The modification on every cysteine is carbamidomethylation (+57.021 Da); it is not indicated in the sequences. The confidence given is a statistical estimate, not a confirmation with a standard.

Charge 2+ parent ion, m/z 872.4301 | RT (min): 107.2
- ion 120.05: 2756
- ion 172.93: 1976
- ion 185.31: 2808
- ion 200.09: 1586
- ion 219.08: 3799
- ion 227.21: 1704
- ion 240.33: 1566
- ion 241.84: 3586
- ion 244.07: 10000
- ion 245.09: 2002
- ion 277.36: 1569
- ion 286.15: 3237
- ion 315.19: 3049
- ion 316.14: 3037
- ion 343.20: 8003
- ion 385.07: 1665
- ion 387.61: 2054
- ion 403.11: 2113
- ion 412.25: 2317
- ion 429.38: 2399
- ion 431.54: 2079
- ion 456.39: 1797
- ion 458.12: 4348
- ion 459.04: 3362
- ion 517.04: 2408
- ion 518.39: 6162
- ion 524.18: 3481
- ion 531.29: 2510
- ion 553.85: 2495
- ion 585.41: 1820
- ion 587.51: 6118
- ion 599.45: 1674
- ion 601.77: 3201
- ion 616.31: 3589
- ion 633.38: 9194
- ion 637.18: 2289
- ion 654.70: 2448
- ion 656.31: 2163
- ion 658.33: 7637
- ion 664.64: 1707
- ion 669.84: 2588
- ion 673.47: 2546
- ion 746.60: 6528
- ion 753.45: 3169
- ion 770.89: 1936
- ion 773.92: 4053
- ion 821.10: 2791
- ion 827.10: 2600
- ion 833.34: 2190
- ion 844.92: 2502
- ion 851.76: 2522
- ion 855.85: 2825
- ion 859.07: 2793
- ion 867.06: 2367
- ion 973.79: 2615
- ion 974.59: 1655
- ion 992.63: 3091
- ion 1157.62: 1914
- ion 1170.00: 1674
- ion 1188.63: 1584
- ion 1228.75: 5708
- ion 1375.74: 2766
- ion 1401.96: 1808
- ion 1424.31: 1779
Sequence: [+43.0058]-EAVDEALNLLDSGQAR
Estimated probability: 0.90
Alternatives: none close
Modified residues: carbamylation on the N-terminus | Chemical formula: C71H118N22O29 | Precursor mass error: +1.2 ppm | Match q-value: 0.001 | Source protein: 2,3,4,5-tetrahydropyridine-2,6-dicarboxylate N-succinyltransferase (dapD, A9W317) | Protein positions: 30-45 | Protein's organism: Methylorubrum extorquens | Measured neutral mass: 1742.846 Da | Order not shown by the fragments: N8-L9, G13-R16
Peak annotations: 172.93 (b1), 244.07 (b2), 315.19 (a3), 343.20 (b3), 431.54 (y4), 458.12 (b4), 518.39 (y5), 587.51 (b5), 633.38 (y6), 658.33 (b6), 746.60 (y7), 753.45 (b7-H2O), 973.79 (y9), 1157.62 (y11), 1401.96 (y13)

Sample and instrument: The specimen is from Methylorubrum extorquens PA1. Sample details: strain: PA1; material: bacterial cells. The digesting enzyme was trypsin. Acquisition: HCD on Orbitrap Fusion. MS2 resolution: low (0.5 m/z tolerance).